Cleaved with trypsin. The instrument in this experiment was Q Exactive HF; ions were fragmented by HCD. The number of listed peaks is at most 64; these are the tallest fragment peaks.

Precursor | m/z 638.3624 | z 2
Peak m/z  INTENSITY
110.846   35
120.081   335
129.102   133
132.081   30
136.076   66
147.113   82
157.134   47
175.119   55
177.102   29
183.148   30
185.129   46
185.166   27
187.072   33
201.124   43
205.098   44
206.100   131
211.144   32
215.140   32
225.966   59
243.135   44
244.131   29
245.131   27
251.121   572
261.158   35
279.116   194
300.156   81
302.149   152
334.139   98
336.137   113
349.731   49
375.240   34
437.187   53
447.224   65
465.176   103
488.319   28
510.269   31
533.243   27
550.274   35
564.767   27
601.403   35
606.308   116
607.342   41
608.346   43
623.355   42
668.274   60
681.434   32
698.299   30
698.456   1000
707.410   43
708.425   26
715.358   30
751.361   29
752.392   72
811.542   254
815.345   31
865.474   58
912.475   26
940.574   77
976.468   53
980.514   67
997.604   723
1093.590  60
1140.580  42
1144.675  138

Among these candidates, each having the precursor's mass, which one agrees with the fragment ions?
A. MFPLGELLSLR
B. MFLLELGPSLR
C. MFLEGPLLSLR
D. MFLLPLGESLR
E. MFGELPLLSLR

Answer: E

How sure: 99%
Ions assigned: imm(F) at 120.081, y1 at 175.119, internal FG-CO at 177.102, internal LP-CO at 183.148, internal GE at 187.072, internal LS at 201.124, internal FG at 205.098, internal LP at 211.144, internal EL-CO at 215.140, internal EL at 243.135, a2 at 251.121, b2 at 279.116, internal GEL at 300.156, internal FGE at 334.139, b3 at 336.137, y6 2+ at 349.731, a4 at 437.187, internal FGEL at 447.224, b4 at 465.176, y4 at 488.319, y5 at 601.403, y6-NH3 at 681.434, y6 at 698.456, y7 at 811.542, y8 at 940.574, y9 at 997.604, y10 at 1144.675
Probable co-eluting peptide: LALDLEIATYR, 2+, precursor 639.36. Ions: b2 at 185.129, y4 at 510.269, y5 at 623.355, y6 at 752.392, y7 at 865.474, y9 at 1093.590